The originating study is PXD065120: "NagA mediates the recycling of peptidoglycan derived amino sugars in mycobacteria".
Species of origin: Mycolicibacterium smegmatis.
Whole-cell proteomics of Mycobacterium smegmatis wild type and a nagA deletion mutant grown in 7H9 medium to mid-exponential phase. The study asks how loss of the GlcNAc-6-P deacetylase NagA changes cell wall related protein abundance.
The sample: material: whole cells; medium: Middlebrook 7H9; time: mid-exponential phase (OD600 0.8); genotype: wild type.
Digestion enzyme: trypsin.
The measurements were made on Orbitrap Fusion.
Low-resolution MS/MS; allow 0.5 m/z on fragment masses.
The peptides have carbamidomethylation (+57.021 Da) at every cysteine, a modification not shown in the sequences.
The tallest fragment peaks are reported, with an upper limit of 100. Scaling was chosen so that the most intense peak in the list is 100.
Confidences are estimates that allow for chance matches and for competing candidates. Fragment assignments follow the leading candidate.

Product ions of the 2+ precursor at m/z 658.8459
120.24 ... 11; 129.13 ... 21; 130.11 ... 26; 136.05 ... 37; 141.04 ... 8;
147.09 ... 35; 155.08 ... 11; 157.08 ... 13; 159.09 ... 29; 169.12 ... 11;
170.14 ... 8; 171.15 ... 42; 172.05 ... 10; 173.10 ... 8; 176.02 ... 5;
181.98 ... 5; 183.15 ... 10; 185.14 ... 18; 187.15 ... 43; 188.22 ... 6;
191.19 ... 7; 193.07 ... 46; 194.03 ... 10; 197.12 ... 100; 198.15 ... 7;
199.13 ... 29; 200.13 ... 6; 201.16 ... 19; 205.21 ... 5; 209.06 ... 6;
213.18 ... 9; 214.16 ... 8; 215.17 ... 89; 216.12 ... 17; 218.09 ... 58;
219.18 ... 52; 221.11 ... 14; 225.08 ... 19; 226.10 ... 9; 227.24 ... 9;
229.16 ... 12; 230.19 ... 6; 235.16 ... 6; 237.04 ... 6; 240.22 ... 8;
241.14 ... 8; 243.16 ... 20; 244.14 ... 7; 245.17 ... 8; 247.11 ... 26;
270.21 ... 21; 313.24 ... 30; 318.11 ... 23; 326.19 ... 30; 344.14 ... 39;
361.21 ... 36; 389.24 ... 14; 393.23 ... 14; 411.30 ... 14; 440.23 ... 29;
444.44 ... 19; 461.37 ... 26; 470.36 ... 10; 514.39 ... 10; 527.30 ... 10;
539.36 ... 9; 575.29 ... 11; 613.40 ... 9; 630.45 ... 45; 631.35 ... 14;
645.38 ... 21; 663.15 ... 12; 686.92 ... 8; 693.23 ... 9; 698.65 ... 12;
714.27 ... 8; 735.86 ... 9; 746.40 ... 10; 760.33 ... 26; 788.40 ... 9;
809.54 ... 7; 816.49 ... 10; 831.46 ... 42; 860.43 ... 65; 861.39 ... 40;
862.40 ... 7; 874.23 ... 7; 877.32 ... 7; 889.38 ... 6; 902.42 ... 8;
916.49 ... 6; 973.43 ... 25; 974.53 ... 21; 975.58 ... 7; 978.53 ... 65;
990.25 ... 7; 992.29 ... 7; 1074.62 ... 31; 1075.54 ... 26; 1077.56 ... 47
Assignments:
361.21: y(2) +WR
630.45: y(5) +AVV
860.43: y(7) +DD
973.43: y(8) +L
1074.62: y(9) +T
243.16: b(2) +EL
344.14: b(3) +T
157.08: y(1)-H2O
613.40: y(5)-NH3
225.08: b(2)-H2O
326.19: b(3)-H2O
215.17: a(2)
159.09: imm. W
631.35: y(5) isotope
861.39: y(7) isotope
1075.54: y(9) isotope
Assignment: ELTLDDAVVWR (secure)
Molecular formula: C59H93N15O19
Precursor error: +0.0 ppm
Matched intensity: 27%
Bond coverage: 5 of 10
Taxon: Mycolicibacterium smegmatis
Residues the ladder does not order: E1-L2, A7-V9, W10-R11